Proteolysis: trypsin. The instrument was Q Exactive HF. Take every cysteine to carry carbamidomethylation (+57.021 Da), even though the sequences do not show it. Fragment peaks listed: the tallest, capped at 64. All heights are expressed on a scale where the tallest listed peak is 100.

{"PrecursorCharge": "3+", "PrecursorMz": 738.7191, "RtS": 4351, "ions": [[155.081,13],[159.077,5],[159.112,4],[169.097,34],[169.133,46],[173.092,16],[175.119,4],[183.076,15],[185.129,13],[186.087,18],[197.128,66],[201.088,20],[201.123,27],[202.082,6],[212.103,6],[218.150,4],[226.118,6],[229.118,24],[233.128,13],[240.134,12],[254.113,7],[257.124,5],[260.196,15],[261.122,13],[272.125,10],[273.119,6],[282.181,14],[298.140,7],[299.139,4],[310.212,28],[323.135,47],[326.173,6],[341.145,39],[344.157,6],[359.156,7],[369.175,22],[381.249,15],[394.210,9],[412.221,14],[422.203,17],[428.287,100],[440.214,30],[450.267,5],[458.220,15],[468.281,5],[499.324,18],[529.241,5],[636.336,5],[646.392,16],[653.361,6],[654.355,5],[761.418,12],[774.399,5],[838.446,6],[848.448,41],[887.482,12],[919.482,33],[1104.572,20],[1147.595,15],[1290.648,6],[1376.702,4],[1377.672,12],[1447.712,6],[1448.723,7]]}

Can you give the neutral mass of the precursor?
2213.135 Da, found by subtracting 1.00728 from the m/z and multiplying the difference by 3.

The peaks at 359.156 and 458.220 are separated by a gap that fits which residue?
The residue matching the gap of 99.064 is valine (V), residue mass 99.068.

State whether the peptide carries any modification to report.
Modifications to report: none.

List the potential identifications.
EAASVPVIASGGAGQASDFAPAIK
ID confidence: 99%

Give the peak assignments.
y(4) 428.29, internal-VP 197.13, internal-VP-CO 169.13, y(8) 848.45, b(4)-H2O 341.15, internal-AP 169.10, y(9) 919.48, b(5)-H2O 440.21, internal-PVI 310.21, b(2) 201.09, y(11) 1104.57, y(5) 499.32, internal-GQ 186.09, y(6) 646.39, a(2) 173.09, y(2) 260.20, b(2)-H2O 183.08, b(5) 458.22, internal-PVIA 381.25, internal-PAI 282.18, internal-IA 185.13, internal-APA 240.13, y(7) 761.42, b(3) 272.13, b(4) 359.16, y(16) isotope 1448.72, b(3)-H2O 254.11, y(16) 1447.71, internal-ASGG 273.12, internal-SGG 202.08, internal-GQAS 344.16, b(7) 654.36, internal-AGQ 257.12, internal-PVIAS 468.28, internal-AS 159.08, b(7)-H2O 636.34, y(15) 1376.70

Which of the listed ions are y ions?
y2, y4, y5, y6, y7, y8, y9, y11, y15 and y16.

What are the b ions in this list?
b2, b3, b4, b5 and b7.